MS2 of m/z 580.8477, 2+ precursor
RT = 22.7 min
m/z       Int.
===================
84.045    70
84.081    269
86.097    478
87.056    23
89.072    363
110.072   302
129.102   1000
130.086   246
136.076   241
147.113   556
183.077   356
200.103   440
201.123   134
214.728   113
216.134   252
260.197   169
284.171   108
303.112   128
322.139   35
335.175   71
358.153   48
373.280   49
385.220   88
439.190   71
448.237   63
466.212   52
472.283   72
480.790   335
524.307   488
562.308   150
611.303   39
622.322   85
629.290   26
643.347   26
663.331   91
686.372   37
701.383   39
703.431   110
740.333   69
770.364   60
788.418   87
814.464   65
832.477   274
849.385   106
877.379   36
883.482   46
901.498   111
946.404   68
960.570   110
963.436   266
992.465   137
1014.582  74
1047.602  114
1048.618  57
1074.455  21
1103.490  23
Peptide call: ISKEDSKILK (high)
Modified residues: none | Monoisotopic mass: 1159.6812 Da | From protein: Protein FRG1 (Frg1, P97376) | Residues: 223-232 | Species: Mus musculus | Neutral mass: 1159.681 Da | Order taken from the database: D5-K7
Labelled peaks:
84.045	imm. E-18
84.081	imm. K-17
86.097	imm. L/I
129.102	y1-18
130.086	y1-17
147.113	y1
201.123	b2
260.197	y2
373.280	y3
480.790	y8^2+
524.307	y9^2+
703.431	y6
788.418	b7
814.464	y7-18
832.477	y7
883.482	b8-18
901.498	b8
960.570	y8
1014.582	b9
1047.602	y9

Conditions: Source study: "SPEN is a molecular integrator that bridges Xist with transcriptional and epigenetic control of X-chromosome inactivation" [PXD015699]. Sample source (organism): Mus musculus. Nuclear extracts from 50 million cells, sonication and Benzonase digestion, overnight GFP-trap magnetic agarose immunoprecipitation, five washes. The sample: material: nuclear extract; extract: GFP-trap immunoprecipitate. The sample was digested using trypsin. Instrument: Q Exactive HF-X (fragmentation by HCD).